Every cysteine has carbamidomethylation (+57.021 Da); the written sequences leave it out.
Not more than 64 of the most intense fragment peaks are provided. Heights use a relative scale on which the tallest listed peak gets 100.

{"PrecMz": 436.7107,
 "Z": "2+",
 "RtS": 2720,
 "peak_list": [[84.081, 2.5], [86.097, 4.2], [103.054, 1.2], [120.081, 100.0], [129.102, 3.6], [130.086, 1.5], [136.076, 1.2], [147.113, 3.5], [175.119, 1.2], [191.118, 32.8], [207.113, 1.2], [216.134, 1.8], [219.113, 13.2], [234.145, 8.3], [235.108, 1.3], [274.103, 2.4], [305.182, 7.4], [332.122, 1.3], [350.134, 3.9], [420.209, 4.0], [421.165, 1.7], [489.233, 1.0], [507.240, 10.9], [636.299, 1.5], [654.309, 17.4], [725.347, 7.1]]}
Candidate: FAFSDASK - almost certain, 99%
PTMs: none; Chemical formula: C40H57N9O13; Error: -0.8 ppm; Matched intensity: 96%; Backbone bonds with an ion: 7 of 7; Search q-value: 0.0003; Taxon: Segatella baroniae; Measured neutral mass: 871.407 Da
Marked peaks: 84.081 = K-NH3 immonium, 120.081 = F immonium, 129.102 = y1-H2O, 130.086 = y1-NH3, 147.113 = y1, 191.118 = a2, 207.113 = FS-CO internal, 216.134 = y2-H2O, 219.113 = b2, 234.145 = y2, 235.108 = FS internal, 274.103 = SDA internal, 305.182 = y3, 332.122 = FSD-H2O internal, 350.134 = FSD internal, 420.209 = y4, 489.233 = y5-H2O, 507.240 = y5, 636.299 = y6-H2O, 654.309 = y6, 725.347 = y7

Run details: Origin (species): Segatella baroniae B14. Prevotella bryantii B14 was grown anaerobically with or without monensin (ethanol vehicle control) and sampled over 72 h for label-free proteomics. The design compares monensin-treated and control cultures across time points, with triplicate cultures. Conditions of this sample: strain: B14; material: cells; medium: M2-B. The protease here was trypsin. Mass spectrometer Q Exactive HF, fragmentation HCD.